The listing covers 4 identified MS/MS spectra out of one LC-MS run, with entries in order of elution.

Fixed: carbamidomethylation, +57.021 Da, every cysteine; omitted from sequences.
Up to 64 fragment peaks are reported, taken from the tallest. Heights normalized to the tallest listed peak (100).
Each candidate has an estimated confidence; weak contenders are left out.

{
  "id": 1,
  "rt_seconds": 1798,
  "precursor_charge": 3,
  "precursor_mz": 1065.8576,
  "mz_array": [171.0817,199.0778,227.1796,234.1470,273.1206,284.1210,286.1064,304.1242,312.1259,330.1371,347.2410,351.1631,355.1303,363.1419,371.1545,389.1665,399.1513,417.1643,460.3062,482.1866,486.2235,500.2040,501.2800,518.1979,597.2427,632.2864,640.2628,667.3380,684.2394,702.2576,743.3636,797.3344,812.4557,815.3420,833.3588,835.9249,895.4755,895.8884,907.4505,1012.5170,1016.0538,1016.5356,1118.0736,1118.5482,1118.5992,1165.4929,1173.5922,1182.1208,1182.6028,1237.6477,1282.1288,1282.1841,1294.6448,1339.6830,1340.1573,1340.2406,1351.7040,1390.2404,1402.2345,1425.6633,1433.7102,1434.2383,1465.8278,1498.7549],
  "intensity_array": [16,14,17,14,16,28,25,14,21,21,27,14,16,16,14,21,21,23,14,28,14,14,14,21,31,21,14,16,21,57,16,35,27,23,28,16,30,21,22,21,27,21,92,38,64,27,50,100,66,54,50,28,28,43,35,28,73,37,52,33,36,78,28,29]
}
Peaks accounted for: 227.1796 [int. LL]; 234.1470 [y2]; 273.1206 [int. GGGT]; 312.1259 [b3-H2O]; 330.1371 [b3]; 347.2410 [y3]; 363.1419 [int. GM[+15.9949]GT]; 389.1665 [a4]; 399.1513 [b4-H2O]; 417.1643 [b4]; 460.3062 [y4]; 500.2040 [b5-H2O]; 518.1979 [b5]; 667.3380 [y15-H2O(2+)]; 702.2576 [b7-H2O]; 815.3420 [b8-H2O]; 833.3588 [b8]; 835.9249 [y18-H2O(2+)]; 895.4755 [y19(2+)]; 1016.0538 [y21(2+)]; 1118.0736 [y23(2+)]; 1165.4929 [b11]; 1173.5922 [y24-NH3(2+)]; 1182.1208 [y24(2+)]; 1182.6028 [y24(2+) isotope]; 1237.6477 [y13]; 1282.1841 [y26(2+)]; 1294.6448 [y14]; 1339.6830 [y27(2+)]; 1351.7040 [y15]; 1390.2404 [y28(2+)]; 1433.7102 [y29(2+)]
Best candidate: EAESTDSLQGFQLTHSLGGGTGSGM[+15.9949]GTLLISK
Chance of being right: 0.90
Mods: oxidation on M25; Formula: C134H219N37O51S; Precursor mass error: +3.4 ppm

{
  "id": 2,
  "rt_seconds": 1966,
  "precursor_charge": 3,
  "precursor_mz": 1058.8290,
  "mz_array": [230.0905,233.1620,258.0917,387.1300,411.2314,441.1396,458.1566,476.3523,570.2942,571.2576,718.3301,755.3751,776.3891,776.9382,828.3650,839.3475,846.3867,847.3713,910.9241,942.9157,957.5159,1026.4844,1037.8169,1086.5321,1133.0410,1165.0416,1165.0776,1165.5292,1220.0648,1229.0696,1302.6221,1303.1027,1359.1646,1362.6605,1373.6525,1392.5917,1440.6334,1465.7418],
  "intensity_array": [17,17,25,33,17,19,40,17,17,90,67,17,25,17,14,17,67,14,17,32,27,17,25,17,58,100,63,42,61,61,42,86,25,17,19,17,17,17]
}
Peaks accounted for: 230.0905 [a2]; 258.0917 [b2]; 387.1300 [b3]; 411.2314 [int. PEAL]; 458.1566 [b4]; 571.2576 [b5]; 718.3301 [b6]; 755.3751 [y6]; 776.3891 [y14(2+)]; 828.3650 [b7-H2O]; 846.3867 [b7]; 910.9241 [y17-CH4SO(2+)]; 942.9157 [y17(2+)]; 1086.5321 [y9]; 1133.0410 [y21-CH4SO(2+)]; 1165.0416 [y21(2+)]; 1165.5292 [y21(2+) isotope]; 1220.0648 [y22-H2O(2+)]; 1229.0696 [y22(2+)]; 1302.6221 [y23(2+)]; 1303.1027 [y23(2+) isotope]; 1359.1646 [y24(2+)]; 1392.5917 [b25(2+)]; 1440.6334 [b26-NH3(2+)]
Best candidate: CPEALFQPSFLGM[+15.9949]ESAGIHETTYNSIMK
Chance of being right: 0.90
Mods: oxidation on M13; Formula: C139H212N34O45S3; Precursor mass error: +4.5 ppm

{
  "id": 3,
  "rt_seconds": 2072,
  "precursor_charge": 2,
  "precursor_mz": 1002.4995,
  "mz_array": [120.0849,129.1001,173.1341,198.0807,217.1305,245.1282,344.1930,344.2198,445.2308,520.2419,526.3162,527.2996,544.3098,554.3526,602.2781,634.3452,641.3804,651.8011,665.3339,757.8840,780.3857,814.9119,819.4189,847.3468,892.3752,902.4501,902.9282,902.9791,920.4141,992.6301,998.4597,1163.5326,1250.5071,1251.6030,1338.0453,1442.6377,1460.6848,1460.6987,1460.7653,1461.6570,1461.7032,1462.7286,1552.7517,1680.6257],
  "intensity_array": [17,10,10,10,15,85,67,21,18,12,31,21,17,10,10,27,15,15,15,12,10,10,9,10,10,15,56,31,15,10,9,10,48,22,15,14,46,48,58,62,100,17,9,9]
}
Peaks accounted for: 129.1001 [y1-H2O]; 173.1341 [a2]; 344.1930 [int. VPF]; 445.2308 [b4]; 526.3162 [b5-H2O]; 544.3098 [b5]; 634.3452 [y5]; 641.3804 [b6]; 780.3857 [y14(2+)]; 902.4501 [y16(2+)]; 920.4141 [y8]; 1163.5326 [y10]; 1250.5071 [y11]; 1442.6377 [y13-H2O]; 1460.6848 [y13]
Best candidate: TVPFVPISGWNGDNMLEK
Chance of being right: 0.90
Mods: none; Formula: C91H138N22O27S; Precursor mass error: +1.1 ppm

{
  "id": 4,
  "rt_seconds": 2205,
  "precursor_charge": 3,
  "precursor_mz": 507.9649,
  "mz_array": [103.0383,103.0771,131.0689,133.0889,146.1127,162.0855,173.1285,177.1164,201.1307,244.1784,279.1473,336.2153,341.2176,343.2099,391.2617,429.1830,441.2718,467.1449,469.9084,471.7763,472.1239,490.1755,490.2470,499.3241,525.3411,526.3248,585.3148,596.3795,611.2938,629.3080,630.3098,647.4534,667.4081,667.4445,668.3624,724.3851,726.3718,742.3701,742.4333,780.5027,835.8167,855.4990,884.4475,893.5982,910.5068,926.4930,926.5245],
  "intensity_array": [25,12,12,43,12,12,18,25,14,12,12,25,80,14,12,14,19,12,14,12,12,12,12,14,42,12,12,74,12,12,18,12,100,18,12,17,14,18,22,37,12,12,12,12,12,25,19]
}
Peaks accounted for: 173.1285 [a2]; 201.1307 [b2]; 341.2176 [y3]; 441.2718 [y13(3+)]; 525.3411 [y5]; 596.3795 [y6]; 611.2938 [b6-H2O]; 629.3080 [b6]; 667.4081 [y7]; 724.3851 [b7-H2O]; 742.3701 [b7]; 780.5027 [y8]; 855.4990 [b8]; 893.5982 [y9]; 926.5245 [b9]
Best candidate: TVLDEAIIAALAPPK
Chance of being right: 0.99
Mods: none; Formula: C70H120N16O21; Precursor mass error: -5.6 ppm

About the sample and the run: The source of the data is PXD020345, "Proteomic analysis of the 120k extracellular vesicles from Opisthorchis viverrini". Taxonomy: Opisthorchis viverrini. The study characterises the proteome of purified 120k extracellular vesicles secreted by adult Opisthorchis viverrini liver flukes. The vesicles were split by sequential extraction into surface peptides released by trypsin shaving, intravesicular cargo proteins and membrane proteins. Cargo and membrane proteins were each run on a gel and cut into five slices. Vesicles from adult fluke culture medium purified by ultracentrifugation and an iodixanol gradient; trypsin shaving, sonication cargo release, Triton/SDS membrane solubilisation; in-gel digestion (5 slices); Eksigent nanoLC C18, TripleTOF 6600, positive mode, information-dependent acquisition. Sample conditions: material: 120k extracellular vesicles from adult worm excretory/secretory products; medium: RPMI 1640 with 1% glucose; extract: intravesicular cargo proteins (sonication release); fraction: gel slice 3. The protease used was trypsin. Spectra from TripleTOF 6600.